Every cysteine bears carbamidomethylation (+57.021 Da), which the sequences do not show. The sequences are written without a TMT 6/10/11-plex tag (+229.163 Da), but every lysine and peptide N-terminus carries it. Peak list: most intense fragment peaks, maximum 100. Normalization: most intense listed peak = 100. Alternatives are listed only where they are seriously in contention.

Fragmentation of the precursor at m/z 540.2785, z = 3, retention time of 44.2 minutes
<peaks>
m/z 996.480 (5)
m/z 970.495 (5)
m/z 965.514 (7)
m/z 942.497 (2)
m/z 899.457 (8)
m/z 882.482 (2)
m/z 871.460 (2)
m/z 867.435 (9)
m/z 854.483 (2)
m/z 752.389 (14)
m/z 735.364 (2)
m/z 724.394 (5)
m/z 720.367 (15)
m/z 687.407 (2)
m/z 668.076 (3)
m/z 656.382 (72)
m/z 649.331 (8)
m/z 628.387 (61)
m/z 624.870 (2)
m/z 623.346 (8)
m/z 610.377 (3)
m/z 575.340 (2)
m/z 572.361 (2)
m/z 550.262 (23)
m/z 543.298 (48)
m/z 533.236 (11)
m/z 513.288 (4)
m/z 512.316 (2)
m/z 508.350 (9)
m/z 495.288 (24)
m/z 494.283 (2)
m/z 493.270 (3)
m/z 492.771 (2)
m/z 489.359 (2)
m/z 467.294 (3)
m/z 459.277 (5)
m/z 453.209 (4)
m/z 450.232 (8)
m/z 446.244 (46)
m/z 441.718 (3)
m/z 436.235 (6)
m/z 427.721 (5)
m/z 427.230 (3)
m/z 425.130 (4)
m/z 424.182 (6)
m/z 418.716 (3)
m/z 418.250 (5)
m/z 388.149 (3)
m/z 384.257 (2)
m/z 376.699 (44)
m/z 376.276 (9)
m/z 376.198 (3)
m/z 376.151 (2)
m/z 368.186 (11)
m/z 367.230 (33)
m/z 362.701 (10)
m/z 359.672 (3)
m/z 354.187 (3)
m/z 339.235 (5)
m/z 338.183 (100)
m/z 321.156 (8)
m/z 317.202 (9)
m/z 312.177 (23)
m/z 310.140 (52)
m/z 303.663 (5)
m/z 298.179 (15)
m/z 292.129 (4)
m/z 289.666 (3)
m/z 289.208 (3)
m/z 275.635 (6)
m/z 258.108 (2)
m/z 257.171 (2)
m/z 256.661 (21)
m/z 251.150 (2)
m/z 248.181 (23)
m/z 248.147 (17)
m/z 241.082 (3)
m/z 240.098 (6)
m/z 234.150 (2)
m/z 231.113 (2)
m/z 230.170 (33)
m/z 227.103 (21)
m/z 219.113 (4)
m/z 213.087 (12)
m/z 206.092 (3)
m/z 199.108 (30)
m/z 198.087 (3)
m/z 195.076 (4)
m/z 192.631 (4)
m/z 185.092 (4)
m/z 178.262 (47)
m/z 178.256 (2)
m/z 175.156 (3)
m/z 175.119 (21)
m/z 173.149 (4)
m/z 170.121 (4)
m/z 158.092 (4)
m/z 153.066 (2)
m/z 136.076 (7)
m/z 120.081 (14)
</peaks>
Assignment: HQQEFAVPDYR
Estimated confidence: 0.99
Mods: only the fixed ones
Formula: C70[13C]4H108N19[15N]O21
Monoisotopic mass: 1617.8102 Da
Precursor error: +2.1 ppm
Intensity explained: 43%
Cleavages seen: 10 of 10
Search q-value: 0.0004
Peaks accounted for: 120.081 -> imm(F) | 136.076 -> imm(Y) | 158.092 -> y1-17 | 175.119 -> y1 | 230.170 -> whole tag | 248.147 -> b2^2 | 275.635 -> y4^2 | 303.663 -> b3-17^2 | 312.177 -> b3^2 | 321.156 -> y2-17 | 338.183 -> y2 | 339.235 -> a1 | 367.230 -> b1 | 368.186 -> b4-17^2 | 376.151 -> PDY internal | 376.699 -> b4^2 | 441.718 -> b5-17^2 | 450.232 -> b5^2 | 453.209 -> y3 | 467.294 -> a2 | 495.288 -> b2 | 533.236 -> y4-17 | 550.262 -> y4 | 623.346 -> b3 | 649.331 -> y5 | 720.367 -> y6 | 724.394 -> a4 | 735.364 -> b4-17 | 752.389 -> b4 | 867.435 -> y7 | 871.460 -> a5 | 899.457 -> b5 | 942.497 -> a6 | 970.495 -> b6 | 996.480 -> y8

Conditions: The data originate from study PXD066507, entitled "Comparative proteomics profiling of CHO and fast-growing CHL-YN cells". Organism: Cricetulus griseus. Sample details: tmt channels: CHO-K1-IgG cells, CHL-YN-IgG cells, lung tissue (triplicates); fraction: 23. Proteolytic enzyme: trypsin. For these measurements the instrument was Orbitrap Fusion Lumos and fragmentation was done by HCD.